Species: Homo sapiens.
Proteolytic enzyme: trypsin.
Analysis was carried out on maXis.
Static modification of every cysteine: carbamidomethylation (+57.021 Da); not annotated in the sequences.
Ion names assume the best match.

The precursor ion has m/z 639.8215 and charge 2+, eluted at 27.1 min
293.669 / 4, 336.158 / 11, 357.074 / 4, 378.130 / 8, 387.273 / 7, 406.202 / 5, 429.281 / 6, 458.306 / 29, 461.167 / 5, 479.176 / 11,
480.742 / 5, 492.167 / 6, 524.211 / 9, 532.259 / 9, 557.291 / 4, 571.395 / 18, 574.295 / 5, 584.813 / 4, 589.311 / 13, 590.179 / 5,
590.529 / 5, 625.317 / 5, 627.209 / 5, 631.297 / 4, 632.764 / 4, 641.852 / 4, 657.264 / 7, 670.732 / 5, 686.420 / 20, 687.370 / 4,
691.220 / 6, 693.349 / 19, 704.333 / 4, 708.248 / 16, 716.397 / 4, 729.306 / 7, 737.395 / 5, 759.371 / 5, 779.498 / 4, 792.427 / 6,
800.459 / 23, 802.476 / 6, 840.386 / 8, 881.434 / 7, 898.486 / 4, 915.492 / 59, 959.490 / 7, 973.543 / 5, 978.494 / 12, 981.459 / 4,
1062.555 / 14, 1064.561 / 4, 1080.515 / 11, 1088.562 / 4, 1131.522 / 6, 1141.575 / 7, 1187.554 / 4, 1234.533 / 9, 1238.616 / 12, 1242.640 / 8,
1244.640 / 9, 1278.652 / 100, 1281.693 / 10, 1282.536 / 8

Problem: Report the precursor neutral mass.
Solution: Neutral mass = 2 × (m/z − 1.00728) = 1277.628 Da.

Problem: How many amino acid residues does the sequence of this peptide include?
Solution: The peptide is 11 residues long.

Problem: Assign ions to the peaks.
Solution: 336.16 is a3, 378.13 is int N[+0.9840]FD, 387.27 is y3, 458.31 is y4, 461.17 is b4-H2O, 479.18 is b4, 571.40 is y5, 631.30 is precursor-NH3++, 686.42 is y6, 691.22 is b6-NH3, 708.25 is b6, 800.46 is y7, 915.49 is y8, 1062.56 is y9

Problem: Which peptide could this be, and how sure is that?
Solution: TN[+0.9840]FDNDIALVR 95%

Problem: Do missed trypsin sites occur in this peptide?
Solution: Zero missed sites.

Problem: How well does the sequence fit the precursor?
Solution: The error is +2.6 ppm, given a calculated m/z of 639.8199.

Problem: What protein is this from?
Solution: Complement C1s subcomponent (C1S, P09871), residues 524 to 534.